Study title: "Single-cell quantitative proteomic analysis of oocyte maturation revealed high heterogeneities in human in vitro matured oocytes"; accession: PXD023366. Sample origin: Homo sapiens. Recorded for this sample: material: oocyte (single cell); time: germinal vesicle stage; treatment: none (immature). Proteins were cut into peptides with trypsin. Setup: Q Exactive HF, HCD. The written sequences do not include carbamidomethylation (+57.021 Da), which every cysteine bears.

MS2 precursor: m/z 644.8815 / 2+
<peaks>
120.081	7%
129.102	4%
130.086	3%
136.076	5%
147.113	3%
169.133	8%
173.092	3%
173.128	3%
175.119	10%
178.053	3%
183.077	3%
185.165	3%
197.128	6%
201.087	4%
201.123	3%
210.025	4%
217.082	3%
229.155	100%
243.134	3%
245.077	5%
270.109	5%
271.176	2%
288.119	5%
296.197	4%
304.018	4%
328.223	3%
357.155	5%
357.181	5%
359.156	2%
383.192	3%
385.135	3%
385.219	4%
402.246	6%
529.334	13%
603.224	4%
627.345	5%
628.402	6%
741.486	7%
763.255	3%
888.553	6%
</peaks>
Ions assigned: {"y1+": 147.113, "y5+": 529.334, "y6+": 628.402, "y7+": 741.486, "y8+": 888.553, "b2+": 201.087, "b3+": 288.119, "y1-H2O+": 129.102, "y1-NH3+": 130.086, "y2-NH3+": 229.155, "y3-NH3+": 328.223, "b2-H2O+": 183.077, "b3-H2O+": 270.109, "b4-H2O+": 383.192, "a2+": 173.092, "VP-CO internal": 169.133, "SL-CO internal": 173.128, "VP internal": 197.128, "SL internal": 201.123, "imm F": 120.081}
Proposed sequence: EASLFIVPSVVK
Estimated confidence: near certain, 99%
Not ruled out: -
Molecular formula: C61H101N13O17 | Calculated mass: 1287.7438 Da | Share of listed intensity explained: 70% | Bond coverage: 7 of 11 | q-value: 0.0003 | Source protein: Krev interaction trapped protein 1 (KRIT1, O00522) | Order not fixed by the main ion series: E1-A2, P8-V11